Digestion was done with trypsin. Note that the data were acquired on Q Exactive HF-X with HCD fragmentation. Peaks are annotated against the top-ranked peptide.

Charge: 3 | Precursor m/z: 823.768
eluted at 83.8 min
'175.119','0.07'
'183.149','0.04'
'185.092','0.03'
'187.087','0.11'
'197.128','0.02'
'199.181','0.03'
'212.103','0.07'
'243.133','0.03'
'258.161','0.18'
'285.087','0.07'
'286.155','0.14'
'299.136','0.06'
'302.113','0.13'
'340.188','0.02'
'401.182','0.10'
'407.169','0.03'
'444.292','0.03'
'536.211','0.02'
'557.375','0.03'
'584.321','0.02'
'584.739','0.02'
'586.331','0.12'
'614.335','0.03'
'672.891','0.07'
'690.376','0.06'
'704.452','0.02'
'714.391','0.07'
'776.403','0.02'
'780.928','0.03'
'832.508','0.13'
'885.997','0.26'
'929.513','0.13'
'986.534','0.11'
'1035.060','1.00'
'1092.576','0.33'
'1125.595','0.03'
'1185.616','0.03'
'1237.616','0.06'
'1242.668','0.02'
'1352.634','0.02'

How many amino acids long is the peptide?
The peptide is 21 residues long.

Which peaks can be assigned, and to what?
175.119 = y1; 185.092 = int SP; 212.103 = int PN; 258.161 = a2; 286.155 = b2; 299.136 = int PNS; 302.113 = int WD; 401.182 = b3; 444.292 = y4; 557.375 = y5; 586.331 = y10-NH3^2; 672.891 = y11^2; 690.376 = y18^3; 704.452 = y6; 780.928 = y13^2; 832.508 = y7; 885.997 = y15^2; 929.513 = y16^2; 986.534 = y17^2; 1035.060 = y18^2; 1092.576 = y19^2; 1185.616 = y20^2

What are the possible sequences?
VWDPNSPLTDRQIDQFLVVAR
Probability correct: 0.99